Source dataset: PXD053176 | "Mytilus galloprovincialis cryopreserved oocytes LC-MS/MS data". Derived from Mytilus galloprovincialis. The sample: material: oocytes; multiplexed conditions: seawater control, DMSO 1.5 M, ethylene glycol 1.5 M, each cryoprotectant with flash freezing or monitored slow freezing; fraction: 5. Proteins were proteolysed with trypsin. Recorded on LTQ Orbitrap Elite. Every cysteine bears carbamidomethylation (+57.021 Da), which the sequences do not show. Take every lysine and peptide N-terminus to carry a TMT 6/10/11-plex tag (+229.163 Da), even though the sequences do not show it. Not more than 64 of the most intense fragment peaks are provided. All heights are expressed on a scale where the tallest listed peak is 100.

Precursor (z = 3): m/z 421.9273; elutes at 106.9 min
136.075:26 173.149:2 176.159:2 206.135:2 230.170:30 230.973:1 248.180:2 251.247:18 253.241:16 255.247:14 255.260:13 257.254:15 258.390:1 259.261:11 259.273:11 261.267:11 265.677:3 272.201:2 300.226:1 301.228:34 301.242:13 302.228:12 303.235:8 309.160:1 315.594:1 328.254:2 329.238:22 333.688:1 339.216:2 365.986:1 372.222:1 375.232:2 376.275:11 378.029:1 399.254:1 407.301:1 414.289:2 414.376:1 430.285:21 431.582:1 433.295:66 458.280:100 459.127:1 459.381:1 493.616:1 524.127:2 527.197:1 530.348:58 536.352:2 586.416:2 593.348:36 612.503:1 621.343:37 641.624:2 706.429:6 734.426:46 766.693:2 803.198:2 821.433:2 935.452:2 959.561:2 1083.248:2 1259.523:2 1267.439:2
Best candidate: VEYLPGK (prob. 0.99)
Modified residues: only the fixed ones
Precursor mass error: -3.1 ppm
Neutral mass: 1262.760 Da
Order not fixed by the main ion series: none
Peaks accounted for:
mz,ion
458.28,b2
433.30,y2
530.35,y3
734.43,b4
621.34,b3
593.35,a3
230.17,tag ion
136.08,immonium Y
329.24,b1
430.29,a2
301.24,a1
376.28,y1
706.43,a4
265.68,y3 2+